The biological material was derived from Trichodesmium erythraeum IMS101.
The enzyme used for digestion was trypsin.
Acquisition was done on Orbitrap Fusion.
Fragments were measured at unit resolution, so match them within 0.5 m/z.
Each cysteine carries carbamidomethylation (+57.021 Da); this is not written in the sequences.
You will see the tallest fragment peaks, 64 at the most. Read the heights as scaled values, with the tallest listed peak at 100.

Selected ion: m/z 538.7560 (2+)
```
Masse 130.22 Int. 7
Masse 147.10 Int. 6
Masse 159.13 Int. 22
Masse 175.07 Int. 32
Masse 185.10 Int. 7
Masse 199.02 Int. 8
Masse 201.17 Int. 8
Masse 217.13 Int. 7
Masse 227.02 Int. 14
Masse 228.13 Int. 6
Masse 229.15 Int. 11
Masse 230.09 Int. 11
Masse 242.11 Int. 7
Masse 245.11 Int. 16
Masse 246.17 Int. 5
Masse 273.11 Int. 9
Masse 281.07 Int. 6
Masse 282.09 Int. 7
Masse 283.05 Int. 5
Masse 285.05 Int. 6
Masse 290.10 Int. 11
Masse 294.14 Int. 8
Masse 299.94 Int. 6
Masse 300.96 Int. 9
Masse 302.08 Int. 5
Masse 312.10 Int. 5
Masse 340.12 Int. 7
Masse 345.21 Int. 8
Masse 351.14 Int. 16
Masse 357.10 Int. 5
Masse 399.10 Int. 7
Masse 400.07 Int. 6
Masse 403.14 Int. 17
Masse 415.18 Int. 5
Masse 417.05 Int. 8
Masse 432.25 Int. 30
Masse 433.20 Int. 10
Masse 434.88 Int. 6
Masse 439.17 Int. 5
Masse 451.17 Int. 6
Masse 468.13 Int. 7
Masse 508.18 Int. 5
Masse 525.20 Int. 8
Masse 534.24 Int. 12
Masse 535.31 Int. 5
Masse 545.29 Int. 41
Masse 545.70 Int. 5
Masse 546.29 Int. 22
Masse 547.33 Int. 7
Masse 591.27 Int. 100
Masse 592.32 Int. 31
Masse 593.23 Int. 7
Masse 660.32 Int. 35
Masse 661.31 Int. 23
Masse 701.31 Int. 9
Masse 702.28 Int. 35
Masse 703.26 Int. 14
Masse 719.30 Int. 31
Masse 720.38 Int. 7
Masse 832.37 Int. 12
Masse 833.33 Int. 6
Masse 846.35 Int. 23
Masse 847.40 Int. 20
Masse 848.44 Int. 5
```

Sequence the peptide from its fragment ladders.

The precursor has m/z 538.7560 and charge 2+, which gives a neutral mass of 1075.497 Da.

y series | from C-terminus | start H2O + H+ (19.018):
y1 175.07: +156.05 = R
y2 290.10: +115.03 = D
y3 403.14: +113.04 = L/I
y4 534.24: +131.10 = M
y5 591.27: +57.03 = G
y6 719.30: +128.03 = K/Q
y7 832.37: +113.07 = L/I
Intact peptide (MH+) less the final y ion: 244.13 = a gap that could be D + E, or F + P, or L/I + M, or M(+15.99) + P

These singly charged ions give only part of the sequence: (244.13 Da)L(K/Q)GMLDR. Read L as L or I.

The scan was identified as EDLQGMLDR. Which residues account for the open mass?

ED weighs 244.070, for the gap of 244.13.
Its calculated mass is 1075.497 Da, and the precursor gives 1075.497.

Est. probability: 0.99
Peaks accounted for:
| m/z | ion |
|---|---|
| 591.27 | y5 |
| 702.28 | y6-NH3 |
| 175.07 | y1 |
| 592.32 | y5 13C |
| 719.30 | y6 |
| 403.14 | y3 |
| 351.14 | y6-H2O++ |
| 245.11 | b2 |
| 703.26 | y6-NH3 13C |
| 227.02 | b2-H2O |
| 534.24 | y4 |
| 832.37 | y7 |
| 290.10 | y2 |
| 701.31 | y6-H2O |
| 273.11 | y2-NH3 |
| 525.20 | b5-H2O |
| 720.38 | y6 13C |
| 217.13 | a2 |
| 340.12 | b3-H2O |
| 468.13 | b4-H2O |
| 833.33 | y7 13C |
| 535.31 | y4 13C |